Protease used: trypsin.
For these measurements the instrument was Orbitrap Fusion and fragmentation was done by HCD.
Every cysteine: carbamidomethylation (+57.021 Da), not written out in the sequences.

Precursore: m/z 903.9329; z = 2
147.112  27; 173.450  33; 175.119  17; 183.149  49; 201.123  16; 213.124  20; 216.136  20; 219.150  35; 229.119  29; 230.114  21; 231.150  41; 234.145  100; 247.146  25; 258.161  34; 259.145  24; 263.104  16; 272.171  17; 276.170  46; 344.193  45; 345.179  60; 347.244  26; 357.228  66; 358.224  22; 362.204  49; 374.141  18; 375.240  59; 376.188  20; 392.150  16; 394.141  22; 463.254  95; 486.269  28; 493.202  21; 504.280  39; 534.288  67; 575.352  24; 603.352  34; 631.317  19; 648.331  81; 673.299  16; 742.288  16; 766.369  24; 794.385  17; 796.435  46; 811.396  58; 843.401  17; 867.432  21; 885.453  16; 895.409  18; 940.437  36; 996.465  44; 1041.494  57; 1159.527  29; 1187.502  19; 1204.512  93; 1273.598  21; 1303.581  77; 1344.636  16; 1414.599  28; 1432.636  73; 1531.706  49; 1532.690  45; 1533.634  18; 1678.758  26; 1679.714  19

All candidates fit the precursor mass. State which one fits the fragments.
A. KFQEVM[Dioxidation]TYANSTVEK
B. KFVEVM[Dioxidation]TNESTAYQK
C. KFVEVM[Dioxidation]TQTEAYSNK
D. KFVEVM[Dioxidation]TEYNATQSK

D (KFVEVM[Dioxidation]TEYNATQSK).

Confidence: high
Ion assignments:
ion	m/z
y1	147.11
y2	234.15
y3	362.20
y4	463.25
y5	534.29
y6	648.33
y7	811.40
y8	940.44
y9	1041.49
y10	1204.51
y11	1303.58
y12	1432.64
y13	1531.71
y14	1678.76
b2	276.17
b3	375.24
b4	504.28
b5	603.35
b6	766.37
b7	867.43
b8	996.47
b9	1159.53
b10	1273.60
b11	1344.64
y2-H2O	216.14
y3-H2O	344.19
y3-NH3	345.18
y6-NH3	631.32
y10-NH3	1187.50
y12-H2O	1414.60
b2-H2O	258.16
b2-NH3	259.15
b3-H2O	357.23
b4-H2O	486.27
a3	347.24
a5	575.35
prec-NH3^2	895.41
int. VE-CO	201.12
int. FV-CO	219.15
int. VE	229.12
int. TQ	230.11
int. FV	247.15
int. VM[Dioxidation]	263.10
int. EVM[Dioxidation]-H2O	374.14
int. FVE	376.19
int. EVM[Dioxidation]	392.15